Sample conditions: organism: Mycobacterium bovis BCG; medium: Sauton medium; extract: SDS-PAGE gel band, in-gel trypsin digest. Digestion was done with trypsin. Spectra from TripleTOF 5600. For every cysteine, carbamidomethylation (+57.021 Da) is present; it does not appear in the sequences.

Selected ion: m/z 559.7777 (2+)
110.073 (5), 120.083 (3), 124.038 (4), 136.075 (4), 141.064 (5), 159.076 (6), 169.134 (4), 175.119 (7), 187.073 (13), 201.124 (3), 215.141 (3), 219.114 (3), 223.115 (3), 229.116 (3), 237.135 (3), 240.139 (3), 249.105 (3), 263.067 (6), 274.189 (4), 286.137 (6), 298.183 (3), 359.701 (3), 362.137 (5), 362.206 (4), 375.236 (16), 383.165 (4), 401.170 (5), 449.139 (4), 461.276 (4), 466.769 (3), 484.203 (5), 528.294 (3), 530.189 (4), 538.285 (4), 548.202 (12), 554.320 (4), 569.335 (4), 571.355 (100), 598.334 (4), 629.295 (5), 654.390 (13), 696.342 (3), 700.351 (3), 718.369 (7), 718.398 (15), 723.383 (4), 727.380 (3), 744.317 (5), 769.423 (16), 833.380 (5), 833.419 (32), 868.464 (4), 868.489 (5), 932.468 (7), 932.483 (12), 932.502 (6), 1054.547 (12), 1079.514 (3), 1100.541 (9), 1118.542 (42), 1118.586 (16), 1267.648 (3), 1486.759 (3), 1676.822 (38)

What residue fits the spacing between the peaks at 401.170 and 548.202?
The spacing comes out at 147.032. That corresponds to methionine (M) with oxidation, residue mass 147.035.

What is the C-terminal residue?
It is arginine (R).

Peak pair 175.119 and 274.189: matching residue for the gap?
Subtraction gives 99.070, which matches the residue mass of valine (V) (99.068).

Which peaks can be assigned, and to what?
[(175.119, "y1 +R"), (274.189, "y2 +V"), (375.236, "y3 +T"), (571.355, "y5 +PV"), (718.398, "y6 +M[+15.9949]"), (359.701, "y6^2"), (833.419, "y7 +D"), (932.483, "y8 +V"), (187.073, "b2 +GE"), (286.137, "b3 +V"), (401.170, "b4 +D"), (548.202, "b5 +M[+15.9949]"), (744.317, "b7 +PV"), (554.320, "y5-NH3"), (654.390, "y6-CH4SO"), (769.423, "y7-CH4SO"), (868.489, "y8-CH4SO"), (383.165, "b4-H2O"), (484.203, "b5-CH4SO"), (530.189, "b5-H2O"), (159.076, "a2"), (1118.542, "parent"), (201.124, "int. VT"), (229.116, "int. EV"), (263.067, "int. DM[+15.9949]"), (362.137, "int. VDM[+15.9949]")]

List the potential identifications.
- GEVDM[+15.9949]PVTVR, almost certain

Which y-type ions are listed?
y1, y2, y3, y5, y6, y7 and y8.

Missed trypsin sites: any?
It has none.

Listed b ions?
b2, b3, b4, b5 and b7.